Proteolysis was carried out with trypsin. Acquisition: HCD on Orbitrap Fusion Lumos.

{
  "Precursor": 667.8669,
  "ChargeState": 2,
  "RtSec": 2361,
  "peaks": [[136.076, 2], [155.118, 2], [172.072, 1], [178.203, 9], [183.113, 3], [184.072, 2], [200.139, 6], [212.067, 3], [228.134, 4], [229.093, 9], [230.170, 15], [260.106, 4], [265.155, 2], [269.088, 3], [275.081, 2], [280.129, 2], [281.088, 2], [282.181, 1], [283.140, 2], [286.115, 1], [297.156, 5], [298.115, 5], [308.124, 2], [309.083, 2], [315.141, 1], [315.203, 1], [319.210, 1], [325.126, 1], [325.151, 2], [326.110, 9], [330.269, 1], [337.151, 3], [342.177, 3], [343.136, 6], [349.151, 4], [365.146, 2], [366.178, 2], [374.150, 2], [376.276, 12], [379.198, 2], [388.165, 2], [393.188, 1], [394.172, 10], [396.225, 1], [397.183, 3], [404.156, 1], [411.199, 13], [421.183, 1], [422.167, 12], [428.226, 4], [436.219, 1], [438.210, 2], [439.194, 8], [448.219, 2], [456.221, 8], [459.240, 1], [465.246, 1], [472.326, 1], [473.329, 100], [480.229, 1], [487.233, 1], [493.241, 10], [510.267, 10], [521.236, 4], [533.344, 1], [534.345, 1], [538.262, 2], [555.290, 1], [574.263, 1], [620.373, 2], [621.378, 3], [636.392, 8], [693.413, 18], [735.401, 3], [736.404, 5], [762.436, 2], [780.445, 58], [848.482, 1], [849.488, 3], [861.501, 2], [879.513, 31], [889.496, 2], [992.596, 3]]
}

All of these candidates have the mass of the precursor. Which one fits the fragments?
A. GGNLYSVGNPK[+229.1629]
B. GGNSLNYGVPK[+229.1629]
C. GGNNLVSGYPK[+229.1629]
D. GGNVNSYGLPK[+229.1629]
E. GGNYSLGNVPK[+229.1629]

Option: C; peptide: GGNNLVSGYPK[+229.1629]. b and y ion matches: 4 for A, 3 for B, 11 for C, 3 for D and 3 for E.

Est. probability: 99%
Fragment annotation: 136.08 Y immonium, 172.07 internal-GN, 200.14 internal-NL-CO, 212.07 b3-NH3, 228.13 internal-NL, 229.09 b3, 230.17 tag ion, 286.12 internal-GNN, 308.12 internal-SGY, 315.14 a4, 325.13 b4-H2O, 326.11 b4-NH3, 342.18 internal-NNL, 343.14 b4, 376.28 y1, 428.23 a5, 438.21 b5-H2O, 439.19 b5-NH3, 456.22 b5, 473.33 y2, 538.26 b6-NH3, 555.29 b6, 636.39 y3, 693.41 y4, 762.44 y5-H2O, 780.45 y5, 861.50 y6-H2O, 879.51 y6, 992.60 y7